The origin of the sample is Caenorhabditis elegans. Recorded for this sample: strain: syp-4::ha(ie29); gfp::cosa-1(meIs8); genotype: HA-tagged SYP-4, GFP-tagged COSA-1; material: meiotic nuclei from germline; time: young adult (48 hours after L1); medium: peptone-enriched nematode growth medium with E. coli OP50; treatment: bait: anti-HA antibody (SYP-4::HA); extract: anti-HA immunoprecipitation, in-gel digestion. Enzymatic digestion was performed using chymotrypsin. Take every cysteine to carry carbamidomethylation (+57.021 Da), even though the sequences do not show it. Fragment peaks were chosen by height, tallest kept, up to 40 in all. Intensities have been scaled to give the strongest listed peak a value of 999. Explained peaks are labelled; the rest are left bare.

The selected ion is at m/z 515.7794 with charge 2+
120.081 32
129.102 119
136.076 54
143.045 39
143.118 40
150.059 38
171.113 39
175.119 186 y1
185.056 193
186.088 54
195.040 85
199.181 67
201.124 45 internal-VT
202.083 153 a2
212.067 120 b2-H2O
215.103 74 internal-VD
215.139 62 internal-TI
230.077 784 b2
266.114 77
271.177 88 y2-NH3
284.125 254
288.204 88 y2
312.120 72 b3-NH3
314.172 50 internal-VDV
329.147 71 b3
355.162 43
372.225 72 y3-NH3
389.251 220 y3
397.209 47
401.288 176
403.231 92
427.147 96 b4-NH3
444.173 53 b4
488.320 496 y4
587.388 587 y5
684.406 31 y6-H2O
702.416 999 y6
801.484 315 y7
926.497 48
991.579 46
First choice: DNVDVVTIR [very high]
Chemical formula: C43H75N13O16 | Monoisotopic mass: 1029.5455 Da | Error: -1.2 ppm | Intensity explained: 75% | Bonds covered: 7 of 8 | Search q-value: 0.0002 | Protein match: Probable isocitrate dehydrogenase [NAD] subunit alpha, mitochondrial (idha-1, Q93714) | Location: 131-139 | Cleavage: one end was not made by the enzyme